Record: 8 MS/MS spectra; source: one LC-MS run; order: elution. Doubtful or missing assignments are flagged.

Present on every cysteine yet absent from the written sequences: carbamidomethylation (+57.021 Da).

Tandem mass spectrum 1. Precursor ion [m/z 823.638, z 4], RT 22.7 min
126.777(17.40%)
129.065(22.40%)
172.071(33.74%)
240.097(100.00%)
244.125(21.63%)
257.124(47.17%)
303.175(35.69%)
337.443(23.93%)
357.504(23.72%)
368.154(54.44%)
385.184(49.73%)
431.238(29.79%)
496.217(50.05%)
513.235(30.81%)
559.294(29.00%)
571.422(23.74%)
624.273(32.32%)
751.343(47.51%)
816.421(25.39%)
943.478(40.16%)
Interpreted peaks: nothing assigned
Proposed peptide: unassigned
Neutral mass: 3290.523 Da

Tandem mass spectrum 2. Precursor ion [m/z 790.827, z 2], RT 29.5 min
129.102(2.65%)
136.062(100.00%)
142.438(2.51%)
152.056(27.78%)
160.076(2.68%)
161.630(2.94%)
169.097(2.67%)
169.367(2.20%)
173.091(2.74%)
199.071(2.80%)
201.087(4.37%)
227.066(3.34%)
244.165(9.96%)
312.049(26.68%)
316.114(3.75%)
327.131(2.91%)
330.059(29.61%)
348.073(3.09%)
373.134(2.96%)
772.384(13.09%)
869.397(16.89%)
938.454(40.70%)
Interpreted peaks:
129.102	y1-H2O
173.091	a2
201.087	b2
244.165	y2
316.114	b3
373.134	b4
772.384	y7
938.454	y9-H3PO4
Proposed peptide: AEDGATPS[+79.9663]PSNETPK (fairly confident, 85%)
Molecular formula: C61H98N17O30P; Protein match: Myristoylated alanine-rich C-kinase substrate (MARCKS, P29966); Taxon: Homo sapiens; Neutral mass: 1579.639 Da; Order not fixed by the main ion series: A1-E2, A5-S8, P9-T13, P14-K15

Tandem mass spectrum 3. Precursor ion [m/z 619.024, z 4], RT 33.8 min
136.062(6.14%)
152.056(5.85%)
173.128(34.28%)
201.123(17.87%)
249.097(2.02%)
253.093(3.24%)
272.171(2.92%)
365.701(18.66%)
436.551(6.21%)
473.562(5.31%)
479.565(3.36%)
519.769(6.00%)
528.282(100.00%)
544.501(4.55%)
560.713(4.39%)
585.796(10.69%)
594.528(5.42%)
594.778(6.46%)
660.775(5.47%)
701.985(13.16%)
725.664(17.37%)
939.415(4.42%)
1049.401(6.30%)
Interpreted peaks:
173.128	a2
201.123	b2
253.093	HD internal
272.171	y2
365.701	y6++
436.551	y11+++
479.565	y12+++
519.769	y9-NH3++
528.282	y9++
585.796	y10++
594.528	prec-H3PO4++++
594.778	prec-H3PO4++++ iso1
660.775	b12-H3PO4++
939.415	b9-H3PO4
Proposed peptide: SLAPDRS[+79.9663]DDEHDPLDNTSRPR (fairly confident, 85%)
Molecular formula: C96H154N33O42P; Protein match: Unconventional myosin-XVIIIa (MYO18A, Q92614); Taxon: Homo sapiens; Neutral mass: 2472.067 Da; Order not fixed by the main ion series: S1-L2, A3-D9, P13-D15, N16-R19, P20-R21

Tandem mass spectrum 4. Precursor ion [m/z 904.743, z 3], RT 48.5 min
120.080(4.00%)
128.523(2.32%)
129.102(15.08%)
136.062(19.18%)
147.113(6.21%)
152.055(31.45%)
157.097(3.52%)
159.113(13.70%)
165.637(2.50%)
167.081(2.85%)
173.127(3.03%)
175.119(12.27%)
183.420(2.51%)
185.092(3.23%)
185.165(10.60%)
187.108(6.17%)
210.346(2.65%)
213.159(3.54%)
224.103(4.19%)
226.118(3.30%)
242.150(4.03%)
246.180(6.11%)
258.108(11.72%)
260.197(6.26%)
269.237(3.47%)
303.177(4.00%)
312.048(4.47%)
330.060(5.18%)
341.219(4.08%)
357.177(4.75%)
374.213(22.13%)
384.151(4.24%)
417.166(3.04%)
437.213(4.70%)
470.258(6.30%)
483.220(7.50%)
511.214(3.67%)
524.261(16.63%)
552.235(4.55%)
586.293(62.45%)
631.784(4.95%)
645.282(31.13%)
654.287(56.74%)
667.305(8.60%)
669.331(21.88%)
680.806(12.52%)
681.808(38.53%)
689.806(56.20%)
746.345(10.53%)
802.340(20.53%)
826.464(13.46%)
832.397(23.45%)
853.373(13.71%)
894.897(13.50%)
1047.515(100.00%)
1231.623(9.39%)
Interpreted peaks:
175.119	y1
185.165	a2
213.159	b2
258.108	EGA internal
303.177	y2
341.219	b3
357.177	QEV internal
374.213	y3
470.258	b4
586.293	y5
669.331	y6-H3PO4
826.464	b8
832.397	y7-H3PO4
894.897	y17-H3PO4++
Proposed peptide: VIQEVSGLPSEGASEGNQYT[+79.9663]PDAQR (fairly confident, 90%)
Molecular formula: C110H175N32O46P; Protein match: Actin filament-associated protein 1-like 2 (AFAP1L2, Q8N4X5); Taxon: Homo sapiens; Neutral mass: 2711.207 Da; Order not fixed by the main ion series: V1-I2, V5-L8, P9-T20, P21-D22

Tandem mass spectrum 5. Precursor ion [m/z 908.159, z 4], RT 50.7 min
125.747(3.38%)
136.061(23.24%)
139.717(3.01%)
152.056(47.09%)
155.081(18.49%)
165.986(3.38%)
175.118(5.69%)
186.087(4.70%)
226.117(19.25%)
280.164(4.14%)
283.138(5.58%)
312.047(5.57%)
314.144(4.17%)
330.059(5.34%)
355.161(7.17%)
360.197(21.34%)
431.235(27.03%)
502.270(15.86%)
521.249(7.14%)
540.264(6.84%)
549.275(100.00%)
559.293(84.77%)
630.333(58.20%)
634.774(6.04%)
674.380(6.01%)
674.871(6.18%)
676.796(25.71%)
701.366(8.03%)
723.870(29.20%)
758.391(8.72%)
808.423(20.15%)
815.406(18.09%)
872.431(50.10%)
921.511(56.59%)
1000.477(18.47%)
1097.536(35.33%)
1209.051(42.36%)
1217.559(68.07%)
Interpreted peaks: nothing assigned
Proposed peptide: no reliable match
Neutral mass: 3628.607 Da

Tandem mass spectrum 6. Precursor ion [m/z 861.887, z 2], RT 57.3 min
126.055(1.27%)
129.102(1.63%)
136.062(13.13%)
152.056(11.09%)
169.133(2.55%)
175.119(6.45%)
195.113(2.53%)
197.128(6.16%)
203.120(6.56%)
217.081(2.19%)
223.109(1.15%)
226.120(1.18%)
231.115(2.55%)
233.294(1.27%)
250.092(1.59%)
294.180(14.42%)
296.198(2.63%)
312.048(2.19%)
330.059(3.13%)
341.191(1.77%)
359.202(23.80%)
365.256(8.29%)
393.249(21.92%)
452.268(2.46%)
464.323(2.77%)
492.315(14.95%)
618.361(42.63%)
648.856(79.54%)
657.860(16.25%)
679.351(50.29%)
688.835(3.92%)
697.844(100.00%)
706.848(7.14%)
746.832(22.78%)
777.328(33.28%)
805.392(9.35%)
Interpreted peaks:
169.133	VP-CO internal
175.119	y1
195.113	PP internal
197.128	VP internal
203.120	a2
231.115	b2
294.180	VPP internal
296.198	PVV internal
341.191	y3-H2O
359.202	y3
393.249	VPPV internal
492.315	PPVVV internal
679.351	y7-H3PO4
697.844	y14-H3PO4++
746.832	y14++
777.328	y7
Proposed peptide: MVPPVVVGS[+79.9663]PPGS[+79.9663]PSR (fairly confident, 85%)
Molecular formula: C69H117N19O26P2S; Protein match: Beta/gamma crystallin domain-containing protein 2 (CRYBG2, Q8N1P7); Taxon: Homo sapiens; Neutral mass: 1721.759 Da; Order not fixed by the main ion series: M1-V2, P3-S9, P10-S13, P14-S15

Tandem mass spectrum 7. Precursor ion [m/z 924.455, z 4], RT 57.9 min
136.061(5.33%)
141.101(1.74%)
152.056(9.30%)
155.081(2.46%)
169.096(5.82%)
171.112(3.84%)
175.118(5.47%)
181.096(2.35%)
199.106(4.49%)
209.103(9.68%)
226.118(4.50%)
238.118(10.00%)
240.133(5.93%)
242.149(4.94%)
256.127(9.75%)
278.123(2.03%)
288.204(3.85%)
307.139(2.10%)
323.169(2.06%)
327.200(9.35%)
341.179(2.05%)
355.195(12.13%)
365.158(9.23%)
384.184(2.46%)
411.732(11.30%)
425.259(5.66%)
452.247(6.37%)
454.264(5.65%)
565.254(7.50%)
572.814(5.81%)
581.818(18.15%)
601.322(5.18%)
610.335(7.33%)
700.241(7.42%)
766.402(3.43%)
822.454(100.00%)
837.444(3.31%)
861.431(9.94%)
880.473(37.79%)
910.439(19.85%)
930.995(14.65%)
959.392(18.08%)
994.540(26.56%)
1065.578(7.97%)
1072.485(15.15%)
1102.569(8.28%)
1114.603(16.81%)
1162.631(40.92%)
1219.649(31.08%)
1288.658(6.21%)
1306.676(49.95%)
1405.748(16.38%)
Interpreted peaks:
141.101	PA-CO internal
155.081	PG internal
169.096	PA internal
171.112	LG internal
175.118	y1
181.096	TP-H2O internal
199.106	TP internal
209.103	b2
226.118	GPA internal
238.118	PAS-H2O internal
240.133	PAA internal
242.149	LQ internal
256.127	PAS internal
278.123	b3-H2O
288.204	y2
341.179	VSGP internal
355.195	PTGV internal
365.158	b4-H3PO4
411.732	y7++
425.259	y3
454.264	PTGVV internal
565.254	b11++
572.814	y11-H2O++
581.818	y11++
601.322	b13-H3PO4++
610.335	y12++
700.241	b7-H2O
822.454	y7
880.473	y18++
930.995	y19++
959.392	b9
994.540	y9
1065.578	y10
1072.485	b10
1102.569	b12-H3PO4
1162.631	y11
1219.649	y12
1288.658	y13-H2O
1306.676	y13
1405.748	y14
Proposed peptide: AHSS[+79.9663]PASLQLGAVS[+79.9663]PGTLTPTGVVSGPAATPTAQHLR (doubtful, 30%); AHSS[+79.9663]PASLQLGAVSPGT[+79.9663]LTPTGVVSGPAATPTAQHLR (doubtful, 30%); AHS[+79.9663]SPASLQLGAVS[+79.9663]PGTLTPTGVVSGPAATPTAQHLR (doubtful, 15%); AHS[+79.9663]SPASLQLGAVSPGT[+79.9663]LTPTGVVSGPAATPTAQHLR (doubtful, 10%)
Protein match: Transcriptional coactivator YAP1 (YAP1, P46937); Taxon: Homo sapiens; Neutral mass: 3693.791 Da

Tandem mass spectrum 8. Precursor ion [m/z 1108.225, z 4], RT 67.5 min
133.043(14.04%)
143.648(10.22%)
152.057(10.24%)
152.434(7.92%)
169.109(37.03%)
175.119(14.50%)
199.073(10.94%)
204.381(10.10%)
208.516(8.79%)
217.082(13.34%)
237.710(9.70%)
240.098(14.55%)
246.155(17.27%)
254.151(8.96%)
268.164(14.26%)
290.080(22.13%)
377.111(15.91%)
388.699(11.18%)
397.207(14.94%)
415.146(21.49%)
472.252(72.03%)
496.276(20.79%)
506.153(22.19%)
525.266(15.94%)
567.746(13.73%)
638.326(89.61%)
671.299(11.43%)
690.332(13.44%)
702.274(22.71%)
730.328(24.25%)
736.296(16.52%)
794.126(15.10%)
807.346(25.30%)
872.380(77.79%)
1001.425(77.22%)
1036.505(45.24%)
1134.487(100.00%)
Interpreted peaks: nothing assigned
Proposed peptide: unidentified
Neutral mass: 4428.871 Da

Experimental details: The biological material was derived from Homo sapiens. The sample: material: cancer cell line. Digestion was done with trypsin. What were the spectra measured on? Q Exactive Plus.